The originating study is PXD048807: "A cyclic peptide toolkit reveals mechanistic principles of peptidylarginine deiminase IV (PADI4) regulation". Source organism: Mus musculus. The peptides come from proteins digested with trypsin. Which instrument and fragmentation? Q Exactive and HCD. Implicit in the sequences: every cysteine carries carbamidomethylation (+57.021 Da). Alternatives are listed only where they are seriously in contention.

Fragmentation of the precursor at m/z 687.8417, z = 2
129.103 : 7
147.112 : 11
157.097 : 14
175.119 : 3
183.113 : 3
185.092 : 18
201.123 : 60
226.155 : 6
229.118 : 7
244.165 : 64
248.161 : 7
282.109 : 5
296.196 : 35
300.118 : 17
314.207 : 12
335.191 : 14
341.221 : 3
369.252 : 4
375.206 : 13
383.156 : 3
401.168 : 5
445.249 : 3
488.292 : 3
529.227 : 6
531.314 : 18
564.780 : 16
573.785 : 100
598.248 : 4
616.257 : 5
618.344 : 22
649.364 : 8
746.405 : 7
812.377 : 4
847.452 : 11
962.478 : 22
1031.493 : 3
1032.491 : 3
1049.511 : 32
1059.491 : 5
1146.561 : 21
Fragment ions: y1-H2O (129.10), y1 (147.11), int. PS-CO (157.10), int. PS (185.09), a2 (201.12), b2 (229.12), y2 (248.16), int. PSD-H2O (282.11), int. PSD (300.12), y3 (335.19), int. PSDT (401.17), int. PSDTQ (529.23), y5 (531.31), y11-H2O++ (564.78), y11++ (573.79), int. PSDTQS (616.26), y6 (618.34), y7 (746.41), y8 (847.45), y9 (962.48), y10-H2O (1031.49), y10-NH3 (1032.49), y10 (1049.51), y11 (1146.56)
Ranked matches:
- DIPSDTQSPVSTK | secure, 99%
Calculated monoisotopic mass: 1373.6674 Da
Error: +1.0 ppm
Bond coverage: 10 of 12
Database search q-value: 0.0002
From protein: Myb-binding protein 1A (Mybbp1a, Q7TPV4)
Location: 1157-1169
Order taken from the database: D1-I2, P9-V10